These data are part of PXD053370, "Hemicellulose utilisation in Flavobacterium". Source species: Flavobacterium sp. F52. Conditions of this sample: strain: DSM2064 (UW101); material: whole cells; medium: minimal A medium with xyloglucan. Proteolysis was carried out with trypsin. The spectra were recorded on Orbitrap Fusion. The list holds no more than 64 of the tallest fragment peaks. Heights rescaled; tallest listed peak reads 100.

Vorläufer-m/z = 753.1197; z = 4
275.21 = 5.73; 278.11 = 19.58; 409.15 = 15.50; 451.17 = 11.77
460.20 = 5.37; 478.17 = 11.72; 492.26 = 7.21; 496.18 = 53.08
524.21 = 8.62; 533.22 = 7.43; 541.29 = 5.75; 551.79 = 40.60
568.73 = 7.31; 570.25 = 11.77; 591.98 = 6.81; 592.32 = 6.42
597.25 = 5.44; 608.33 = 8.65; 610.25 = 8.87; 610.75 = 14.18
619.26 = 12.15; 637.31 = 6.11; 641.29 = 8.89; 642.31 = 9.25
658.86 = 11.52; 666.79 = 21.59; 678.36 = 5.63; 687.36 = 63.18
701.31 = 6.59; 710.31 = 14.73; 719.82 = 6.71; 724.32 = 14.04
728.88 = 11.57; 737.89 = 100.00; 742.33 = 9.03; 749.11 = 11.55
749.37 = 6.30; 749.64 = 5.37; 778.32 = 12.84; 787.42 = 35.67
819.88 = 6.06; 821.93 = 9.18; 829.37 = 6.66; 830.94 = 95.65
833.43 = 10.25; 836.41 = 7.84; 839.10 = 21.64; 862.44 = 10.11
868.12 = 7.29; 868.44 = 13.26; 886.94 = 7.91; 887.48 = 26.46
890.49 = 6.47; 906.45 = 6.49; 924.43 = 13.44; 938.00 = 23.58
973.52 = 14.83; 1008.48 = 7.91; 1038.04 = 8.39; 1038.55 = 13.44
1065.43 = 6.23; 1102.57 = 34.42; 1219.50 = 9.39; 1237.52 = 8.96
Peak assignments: 275.21 y2 +KK; 890.49 y8; 787.42 y23+++; 278.11 b2 +YN; 409.15 b3 +M; 496.18 b4 +S; 778.32 b7 +PGQ; 1065.43 b10 +GTE; 1237.52 b12 +AT; 678.36 y13-NH3++; 728.88 y14-NH3++; 821.93 y16-NH3++; 478.17 b4-H2O; 1219.50 b12-H2O; 570.25 internal PGQGTE
Candidate: YNMSPGQGTEATISVTGTLPNGDKVTDKK
Estimated confidence: fairly high, 90%
Mass error: -8.8 ppm | Bonds covered: 9 of 28 | Observed mass: 3008.450 Da